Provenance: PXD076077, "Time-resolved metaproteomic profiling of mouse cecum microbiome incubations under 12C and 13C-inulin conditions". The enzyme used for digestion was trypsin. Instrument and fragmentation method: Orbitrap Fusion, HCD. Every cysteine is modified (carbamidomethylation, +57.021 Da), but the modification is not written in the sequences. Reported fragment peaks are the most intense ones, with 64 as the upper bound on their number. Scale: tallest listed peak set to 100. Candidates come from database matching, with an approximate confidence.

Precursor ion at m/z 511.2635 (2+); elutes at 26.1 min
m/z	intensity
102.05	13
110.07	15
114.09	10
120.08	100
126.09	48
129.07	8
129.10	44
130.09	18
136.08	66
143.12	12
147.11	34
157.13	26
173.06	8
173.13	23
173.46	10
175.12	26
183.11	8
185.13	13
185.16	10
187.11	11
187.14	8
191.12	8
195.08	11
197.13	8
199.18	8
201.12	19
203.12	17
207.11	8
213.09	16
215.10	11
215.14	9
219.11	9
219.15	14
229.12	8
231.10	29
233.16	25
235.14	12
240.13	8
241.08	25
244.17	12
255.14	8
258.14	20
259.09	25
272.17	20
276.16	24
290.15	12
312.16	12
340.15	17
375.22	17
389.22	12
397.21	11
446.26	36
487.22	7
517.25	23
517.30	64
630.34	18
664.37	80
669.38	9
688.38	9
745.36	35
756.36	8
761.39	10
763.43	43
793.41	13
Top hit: EEVFAAVEK (99%)
Chemical formula: C46H72N10O16 | Error: -0.3 ppm | Matched intensity: 51% | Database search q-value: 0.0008 | Observed mass: 1020.512 Da | Order not fixed by the main ion series: none
Ion assignments: 147.11 [y1+], 276.16 [y2+], 375.22 [y3+], 446.26 [y4+], 517.30 [y5+], 664.37 [y6+], 763.43 [y7+], 259.09 [b2+], 129.10 [y1-H2O+], 130.09 [y1-NH3+], 258.14 [y2-H2O+], 241.08 [b2-H2O+], 340.15 [b3-H2O+], 487.22 [b4-H2O+], 102.05 [a1+], 231.10 [a2+], 191.12 [int(FA-CO)], 201.12 [int(EV-CO)], 219.11 [int(FA)], 229.12 [int(EV)], 290.15 [int(FAA)], 389.22 [int(VFAA)], 120.08 [imm(F)]